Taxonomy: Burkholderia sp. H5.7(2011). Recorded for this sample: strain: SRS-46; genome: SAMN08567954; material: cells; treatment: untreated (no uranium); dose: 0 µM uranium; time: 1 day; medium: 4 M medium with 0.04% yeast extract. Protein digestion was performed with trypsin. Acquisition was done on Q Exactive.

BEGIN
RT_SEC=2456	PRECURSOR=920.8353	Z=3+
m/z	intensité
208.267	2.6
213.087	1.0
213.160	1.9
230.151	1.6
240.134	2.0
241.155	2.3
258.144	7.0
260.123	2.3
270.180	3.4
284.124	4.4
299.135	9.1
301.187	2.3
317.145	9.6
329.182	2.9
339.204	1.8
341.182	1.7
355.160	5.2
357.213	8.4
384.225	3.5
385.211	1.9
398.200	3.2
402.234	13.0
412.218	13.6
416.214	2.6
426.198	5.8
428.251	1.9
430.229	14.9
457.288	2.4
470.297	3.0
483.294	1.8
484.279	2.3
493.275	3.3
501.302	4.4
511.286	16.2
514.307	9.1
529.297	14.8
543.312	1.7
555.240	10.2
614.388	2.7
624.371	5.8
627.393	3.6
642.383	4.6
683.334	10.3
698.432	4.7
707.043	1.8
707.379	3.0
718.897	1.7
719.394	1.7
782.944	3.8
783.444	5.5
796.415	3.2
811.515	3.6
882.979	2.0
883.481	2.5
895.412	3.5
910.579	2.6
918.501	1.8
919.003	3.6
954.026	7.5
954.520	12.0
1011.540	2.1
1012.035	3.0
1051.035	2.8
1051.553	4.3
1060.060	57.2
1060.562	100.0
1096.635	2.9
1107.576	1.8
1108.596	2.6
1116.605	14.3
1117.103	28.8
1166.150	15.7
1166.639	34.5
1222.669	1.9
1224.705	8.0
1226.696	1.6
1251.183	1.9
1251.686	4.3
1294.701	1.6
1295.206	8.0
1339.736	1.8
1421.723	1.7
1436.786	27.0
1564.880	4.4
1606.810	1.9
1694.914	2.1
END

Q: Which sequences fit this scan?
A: TASGIVIPDAAAEKPDQGEVLAIGPGKR (confident)

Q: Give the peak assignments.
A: 1060.562 y21++ iso1, 1060.060 y21++, 1117.103 y22++ iso1, 1436.786 y14, 511.286 b6-H2O, 1166.150 y23++, 430.229 b5, 529.297 b6, 1116.605 y22++, 412.218 b5-H2O, 402.234 a5, 954.520 y19++ iso1, 555.240 int PDAAAE, 317.145 b4, 299.135 b4-H2O, 514.307 y5, 357.213 int SGIV, 1224.705 y12, 954.026 y19++, 258.144 int EK, 624.371 b7-H2O, 426.198 int PDAAA, 783.444 y15++ iso1, 355.160 int PDAA, 698.432 y7, 642.383 b7, 501.302 a6, 284.124 int PDA, 1564.880 y15, 1251.686 y25++ iso1, 1051.553 y21-NH3++, 782.944 y15++, 627.393 y6, 811.515 y8, 919.003 y18++ iso1, 270.180 int GIV, 1012.035 y20++ iso1, 329.182 int AEK, 1096.635 y11, 614.388 a7, 910.579 y9, 883.481 y17++ iso1, 457.288 y4, 260.123 b3, 1011.540 y20++, 240.134 int EK-H2O, 882.979 y17++, 213.160 int IV, 1251.183 y25++, 1222.669 y24++, 918.501 y18++, 339.204 int AIGP, 1339.736 y13, 719.394 y14++ iso1, 718.897 y14++, 341.182 int KPD, 230.151 int EK-CO, 1294.701 y26++, 213.087 int PD

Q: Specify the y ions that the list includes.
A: y4, y5, y6, y7, y8, y9, y11, y12, y13, y14, y15, y17, y18, y19, y20, y21, y22, y23, y24, y25 and y26.

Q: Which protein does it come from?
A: Co-chaperonin GroES (groES, Q9ZFE1, Burkholderia cepacia), residues 21 to 48.